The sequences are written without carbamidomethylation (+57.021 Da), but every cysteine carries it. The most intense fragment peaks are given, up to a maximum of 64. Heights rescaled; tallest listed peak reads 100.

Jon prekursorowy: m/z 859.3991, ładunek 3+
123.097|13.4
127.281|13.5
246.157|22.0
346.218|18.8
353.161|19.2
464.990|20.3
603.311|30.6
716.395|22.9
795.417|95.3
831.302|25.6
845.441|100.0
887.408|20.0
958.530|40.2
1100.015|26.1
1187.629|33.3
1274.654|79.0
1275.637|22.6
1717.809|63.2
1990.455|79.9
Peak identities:
- y(7), 845.441
- y(11), 1274.654
- y(8), 958.530
- y(10), 1187.629
- y(5), 603.311
- b(7), 831.302
- y(6), 716.395
Likeliest peptide: WVDEEGDPCTISTQLELDEALR
Confidence: 0.90
Next best: nothing close
PTMs: only the fixed ones
Formula: C109H170N28O42S
Calculated mass: 2575.1748 Da
Intensity explained: 44%
Backbone bonds with an ion: 7 of 21
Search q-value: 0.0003
Observed mass: 2575.175 Da
Residues the ladder does not order: W1-D7, P8-I11, T13-Q14, D18-R22

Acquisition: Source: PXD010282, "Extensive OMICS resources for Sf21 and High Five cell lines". Species in the dataset: Spodoptera frugiperda and Trichoplusia ni. Conditions of this sample: strain: High Five; material: cells; extract: tryptic peptides, high pH reversed-phase prefractionated; method: MaxQuant Andromeda peak list, HCD FTMS. The peptides result from digestion with trypsin. These are deconvoluted peaks, so an ion of higher charge, the precursor included, can appear at its 1+ m/z.